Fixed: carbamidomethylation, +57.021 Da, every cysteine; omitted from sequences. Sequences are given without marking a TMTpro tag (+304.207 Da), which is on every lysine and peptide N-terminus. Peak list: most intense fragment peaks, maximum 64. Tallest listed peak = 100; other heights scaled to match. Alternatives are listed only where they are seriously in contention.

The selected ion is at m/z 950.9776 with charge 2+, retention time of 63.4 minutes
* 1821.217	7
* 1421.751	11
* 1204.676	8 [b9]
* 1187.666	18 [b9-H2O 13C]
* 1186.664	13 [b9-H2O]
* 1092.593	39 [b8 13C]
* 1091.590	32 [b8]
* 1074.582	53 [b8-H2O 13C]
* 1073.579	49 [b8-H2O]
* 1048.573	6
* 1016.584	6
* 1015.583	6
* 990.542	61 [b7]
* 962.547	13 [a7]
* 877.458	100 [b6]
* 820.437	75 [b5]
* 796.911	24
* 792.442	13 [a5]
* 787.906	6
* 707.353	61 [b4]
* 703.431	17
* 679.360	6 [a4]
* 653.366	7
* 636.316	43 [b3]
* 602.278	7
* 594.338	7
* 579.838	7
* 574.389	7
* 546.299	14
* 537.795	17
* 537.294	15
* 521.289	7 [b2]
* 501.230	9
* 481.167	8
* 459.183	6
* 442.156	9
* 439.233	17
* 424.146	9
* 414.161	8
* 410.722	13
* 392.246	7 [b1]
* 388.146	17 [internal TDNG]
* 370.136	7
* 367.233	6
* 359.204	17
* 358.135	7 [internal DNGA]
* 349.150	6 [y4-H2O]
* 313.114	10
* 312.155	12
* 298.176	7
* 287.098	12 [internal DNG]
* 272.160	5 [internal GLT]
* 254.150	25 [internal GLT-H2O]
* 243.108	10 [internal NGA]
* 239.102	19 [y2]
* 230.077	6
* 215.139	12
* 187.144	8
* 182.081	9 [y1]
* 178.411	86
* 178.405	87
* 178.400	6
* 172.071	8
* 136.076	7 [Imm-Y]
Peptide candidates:
1) SEDALGLTITDNGAGY - 99%
Formula: C75[13C]7H130N18[15N]2O31
Theoretical neutral mass: 1899.9386 Da
Error: +1.1 ppm
Cleavage: one end was not made by the enzyme
Order not fixed by the main ion series: T10-A14

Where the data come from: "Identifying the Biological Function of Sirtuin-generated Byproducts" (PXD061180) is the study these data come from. Source organism: Homo sapiens. Conditions of this sample: strain: HCT116; material: cell lysate; extract: soluble fraction after 48-58 °C heat gradient; multiplexed treatments: water control, O-acetyl-ADP-ribose, ADP-ribose, nicotinamide, NAD, AMP (1 mM each). Proteolysis: trypsin. The peptide ions were fragmented by HCD; the mass spectrometer was Orbitrap Fusion Lumos.